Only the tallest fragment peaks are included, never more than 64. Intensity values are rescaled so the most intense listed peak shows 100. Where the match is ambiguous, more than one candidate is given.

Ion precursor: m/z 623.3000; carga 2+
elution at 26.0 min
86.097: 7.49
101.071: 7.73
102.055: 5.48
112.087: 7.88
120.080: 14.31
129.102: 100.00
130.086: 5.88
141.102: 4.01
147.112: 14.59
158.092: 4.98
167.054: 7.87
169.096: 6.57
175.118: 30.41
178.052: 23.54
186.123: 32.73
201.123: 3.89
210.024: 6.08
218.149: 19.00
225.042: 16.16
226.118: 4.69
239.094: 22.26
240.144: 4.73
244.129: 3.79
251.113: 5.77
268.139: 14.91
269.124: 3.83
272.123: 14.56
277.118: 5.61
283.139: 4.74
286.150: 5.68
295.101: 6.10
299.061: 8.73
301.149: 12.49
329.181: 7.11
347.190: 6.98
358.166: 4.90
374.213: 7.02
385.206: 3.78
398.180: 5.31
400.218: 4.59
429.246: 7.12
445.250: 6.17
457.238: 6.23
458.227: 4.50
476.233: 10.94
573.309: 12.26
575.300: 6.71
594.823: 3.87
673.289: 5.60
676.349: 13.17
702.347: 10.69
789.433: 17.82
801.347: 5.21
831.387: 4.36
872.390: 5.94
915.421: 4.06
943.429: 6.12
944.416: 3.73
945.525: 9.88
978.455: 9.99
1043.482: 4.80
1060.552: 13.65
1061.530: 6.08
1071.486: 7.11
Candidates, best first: {"[Gln->pyro-Glu]-QRFEEQAAQR": "almost certain"}
Modified residues: cyclisation to pyroglutamate on the N-terminus; Precursor mass error: -3.5 ppm; Intensity explained: 29%; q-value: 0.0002; Protein match: Lysine--tRNA ligase (lysU, A0A0K2GCL3); Position in protein: 426-435; Organism: Nitrospira moscoviensis; Order not fixed by the main ion series: Q1-R2
Fragment assignments: 175.118 -> y1, 268.139 -> b2, 120.080 -> imm. F, 573.309 -> y5, 702.347 -> y6, 978.455 -> y8, 112.087 -> imm. R-NH3, 101.071 -> imm. Q, 1071.486 -> b9, 374.213 -> y3, 445.250 -> y4, 943.429 -> b8, 872.390 -> b7, 251.113 -> b2-NH3, 286.150 -> y2-NH3, 673.289 -> b5, 102.055 -> imm. E, 398.180 -> b3-NH3, 801.347 -> b6, 158.092 -> y1-NH3, 1043.482 -> a9, 240.144 -> a2, 831.387 -> y7

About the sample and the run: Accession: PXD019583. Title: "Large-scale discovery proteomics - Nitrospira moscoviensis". Organism(s): Nitrospira moscoviensis. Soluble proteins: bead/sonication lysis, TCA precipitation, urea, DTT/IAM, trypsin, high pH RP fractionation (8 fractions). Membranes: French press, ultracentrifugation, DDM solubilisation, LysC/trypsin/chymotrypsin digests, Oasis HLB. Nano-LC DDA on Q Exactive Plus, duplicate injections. The sample: run type: fraction series; strain: M-1; genome: NZ_CP011801.1; material: cells; medium: NOB mineral salts medium with nitrite; setting: membrane bioreactor, steady state; extract: soluble protein fraction, high pH reversed-phase fractionated; fraction: high pH fraction 2. Enzymatic digestion was performed using trypsin.